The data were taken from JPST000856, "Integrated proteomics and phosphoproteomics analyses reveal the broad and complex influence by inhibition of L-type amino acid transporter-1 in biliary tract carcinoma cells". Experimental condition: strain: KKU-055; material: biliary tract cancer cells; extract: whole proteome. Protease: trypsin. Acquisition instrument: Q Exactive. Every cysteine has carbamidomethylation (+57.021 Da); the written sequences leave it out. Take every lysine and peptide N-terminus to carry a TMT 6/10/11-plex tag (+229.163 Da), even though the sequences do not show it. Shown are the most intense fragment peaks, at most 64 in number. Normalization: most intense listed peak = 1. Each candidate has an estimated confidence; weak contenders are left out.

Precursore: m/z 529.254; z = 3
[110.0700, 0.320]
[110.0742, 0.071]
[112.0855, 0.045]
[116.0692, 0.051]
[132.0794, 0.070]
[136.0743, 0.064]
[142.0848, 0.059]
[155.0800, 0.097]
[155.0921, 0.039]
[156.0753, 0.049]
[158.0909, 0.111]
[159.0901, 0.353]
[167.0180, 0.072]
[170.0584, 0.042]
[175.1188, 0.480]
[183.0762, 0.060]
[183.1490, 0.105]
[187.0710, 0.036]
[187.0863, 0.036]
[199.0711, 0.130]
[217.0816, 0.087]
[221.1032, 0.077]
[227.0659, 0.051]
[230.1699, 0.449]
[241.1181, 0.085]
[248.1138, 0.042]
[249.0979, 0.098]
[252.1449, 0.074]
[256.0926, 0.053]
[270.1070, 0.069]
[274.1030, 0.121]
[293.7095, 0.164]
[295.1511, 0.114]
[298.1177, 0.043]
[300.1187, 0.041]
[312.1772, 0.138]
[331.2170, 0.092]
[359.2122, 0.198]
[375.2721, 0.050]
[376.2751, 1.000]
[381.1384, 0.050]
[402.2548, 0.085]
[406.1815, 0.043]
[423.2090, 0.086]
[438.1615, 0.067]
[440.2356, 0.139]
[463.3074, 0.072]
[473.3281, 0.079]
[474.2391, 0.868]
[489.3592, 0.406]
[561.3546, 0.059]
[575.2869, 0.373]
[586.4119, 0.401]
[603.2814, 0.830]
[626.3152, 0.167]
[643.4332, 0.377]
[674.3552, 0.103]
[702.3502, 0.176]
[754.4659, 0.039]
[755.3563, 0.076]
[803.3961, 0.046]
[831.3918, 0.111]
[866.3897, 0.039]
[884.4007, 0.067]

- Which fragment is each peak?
  y1 at 175.1188; y2 at 312.1772; y3 at 440.2356; y4 at 626.3152; y5 at 755.3563; y6 at 884.4007; b1 at 359.2122; b2 at 474.2391; b3 at 603.2814; b4 at 702.3502; b5 at 831.3918; y1-NH3 at 158.0909; y2-NH3 at 295.1511; y3-NH3 at 423.2090; y6-H2O at 866.3897; a1 at 331.2170; a3 at 575.2869; a4 at 674.3552; a5 at 803.3961; immonium H at 110.0700; immonium R-NH3 at 112.0855; immonium W at 159.0901; whole tag at 230.1699

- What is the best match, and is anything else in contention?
  EDEVEEWQHR
Certainty: 99%
Other possibilities: none

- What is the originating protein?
  Ezrin (EZR, P15311), residues 439 to 448.

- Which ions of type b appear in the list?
  b1, b2, b3, b4 and b5.

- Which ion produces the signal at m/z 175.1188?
  m/z 175.1188 is due to y1, that is, the last residue (R), charge 1+.

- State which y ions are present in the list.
  y1, y2, y3, y4, y5 and y6.